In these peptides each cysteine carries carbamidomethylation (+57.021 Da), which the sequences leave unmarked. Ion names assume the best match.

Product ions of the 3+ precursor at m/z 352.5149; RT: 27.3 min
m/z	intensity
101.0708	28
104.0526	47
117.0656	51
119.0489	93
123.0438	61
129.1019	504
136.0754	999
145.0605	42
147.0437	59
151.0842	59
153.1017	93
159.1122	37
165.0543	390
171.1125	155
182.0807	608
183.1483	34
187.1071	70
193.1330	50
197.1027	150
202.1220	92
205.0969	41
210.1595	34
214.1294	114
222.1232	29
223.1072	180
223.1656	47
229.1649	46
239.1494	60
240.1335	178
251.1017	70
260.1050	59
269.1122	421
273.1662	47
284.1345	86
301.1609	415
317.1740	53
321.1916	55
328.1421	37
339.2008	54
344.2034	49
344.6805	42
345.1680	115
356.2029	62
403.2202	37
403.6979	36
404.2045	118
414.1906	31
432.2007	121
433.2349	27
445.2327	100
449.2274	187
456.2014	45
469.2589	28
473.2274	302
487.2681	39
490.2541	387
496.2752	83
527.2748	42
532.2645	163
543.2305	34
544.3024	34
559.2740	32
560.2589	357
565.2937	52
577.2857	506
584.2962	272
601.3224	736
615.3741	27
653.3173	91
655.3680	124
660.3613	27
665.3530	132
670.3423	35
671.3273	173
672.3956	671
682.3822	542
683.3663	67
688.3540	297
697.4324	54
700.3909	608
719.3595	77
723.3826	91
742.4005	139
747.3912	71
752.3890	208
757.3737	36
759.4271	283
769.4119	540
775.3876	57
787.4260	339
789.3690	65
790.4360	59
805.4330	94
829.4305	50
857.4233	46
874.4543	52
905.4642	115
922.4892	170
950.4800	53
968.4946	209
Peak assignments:
182.0807	y1
269.1122	y2
496.2752	y4
968.4946	y8
145.0605	b2
301.1609	b3
151.0842	b3^2
432.2007	b4
560.2589	b5
688.3540	b6
344.6805	b6^2
787.4260	b7
874.4543	b8
251.1017	y2-H2O
950.4800	y8-H2O
284.1345	b3-NH3
414.1906	b4-H2O
543.2305	b5-NH3
670.3423	b6-H2O
671.3273	b6-NH3
769.4119	b7-H2O
857.4233	b8-NH3
117.0656	a2
273.1662	a3
404.2045	a4
532.2645	a5
660.3613	a6
759.4271	a7
345.1680	GRM internal
473.2274	GRMQ internal
487.2681	MQKV internal
544.3024	RMQK internal
101.0708	Q immonium
104.0526	M immonium
136.0754	Y immonium
Best candidate: SGRMQKVSY [firm, 99%]
Formula: C44H74N14O14S; Monoisotopic mass: 1054.5230 Da; Precursor mass error: -0.1 ppm; Bonds covered: 8 of 8; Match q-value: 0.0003; Protein match: Signal peptide peptidase-like 3 (SPPL3, Q8TCT6); Order not shown by the fragments: none

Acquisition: Sample conditions: organism: Homo sapiens infected with Mycobacterium bovis BCG; strain: THP-1; material: macrophage-like cells (PMA-differentiated); treatment: infection with BCG-GFP; extract: HLA class I-bound peptides (W6/32 immunoprecipitation); fraction: pooled odd HPLC fractions. The peptides were measured without protease digestion. The mass spectrometer used for acquisition was Orbitrap Fusion Lumos.